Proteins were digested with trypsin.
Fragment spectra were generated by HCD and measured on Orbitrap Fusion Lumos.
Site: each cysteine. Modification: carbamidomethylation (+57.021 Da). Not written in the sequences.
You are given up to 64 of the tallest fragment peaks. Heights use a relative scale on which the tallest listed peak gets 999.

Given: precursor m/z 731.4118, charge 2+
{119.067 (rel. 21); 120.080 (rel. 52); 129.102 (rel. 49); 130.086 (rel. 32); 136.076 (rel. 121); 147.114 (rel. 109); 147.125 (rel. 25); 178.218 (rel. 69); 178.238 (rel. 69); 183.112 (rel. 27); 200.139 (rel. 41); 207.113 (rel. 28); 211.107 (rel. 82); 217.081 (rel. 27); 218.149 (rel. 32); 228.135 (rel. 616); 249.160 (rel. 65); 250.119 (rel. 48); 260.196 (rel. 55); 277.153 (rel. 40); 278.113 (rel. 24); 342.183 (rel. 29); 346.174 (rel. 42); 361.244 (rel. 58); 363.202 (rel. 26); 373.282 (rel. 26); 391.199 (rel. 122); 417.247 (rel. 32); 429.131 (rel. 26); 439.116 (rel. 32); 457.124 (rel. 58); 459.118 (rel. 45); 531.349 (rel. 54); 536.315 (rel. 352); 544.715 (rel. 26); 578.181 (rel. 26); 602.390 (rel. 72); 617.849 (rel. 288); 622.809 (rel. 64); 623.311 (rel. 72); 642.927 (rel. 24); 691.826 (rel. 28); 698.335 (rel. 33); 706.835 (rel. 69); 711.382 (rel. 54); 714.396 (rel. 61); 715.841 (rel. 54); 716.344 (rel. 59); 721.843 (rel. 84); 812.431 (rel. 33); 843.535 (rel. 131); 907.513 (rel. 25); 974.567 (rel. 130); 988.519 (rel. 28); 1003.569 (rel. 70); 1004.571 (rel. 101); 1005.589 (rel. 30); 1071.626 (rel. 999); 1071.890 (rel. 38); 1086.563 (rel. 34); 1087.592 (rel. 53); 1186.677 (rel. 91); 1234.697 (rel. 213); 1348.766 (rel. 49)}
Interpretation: INYPMLQAAVTLK - 0.99
Modifications: none
Theoretical neutral mass: 1460.8061 Da
Mass error: +2.0 ppm
Bond coverage: 9 of 12
Annotated peaks: y(1) 147.114, y(2) 260.196, y(3) 361.244, y(5) 531.349, y(6) 602.390, y(8) 843.535, y(9) 974.567, y(10) 1071.626, y(10)++ 536.315, y(11) 1234.697, y(11)++ 617.849, b(2) 228.135, b(3) 391.199, y(1)-H2O 129.102, y(1)-NH3 130.086, b(2)-NH3 211.107, a(2) 200.139, a(3) 363.202, internal NY-CO 250.119, internal NY 278.113, internal PML 342.183, imm(Y) 136.076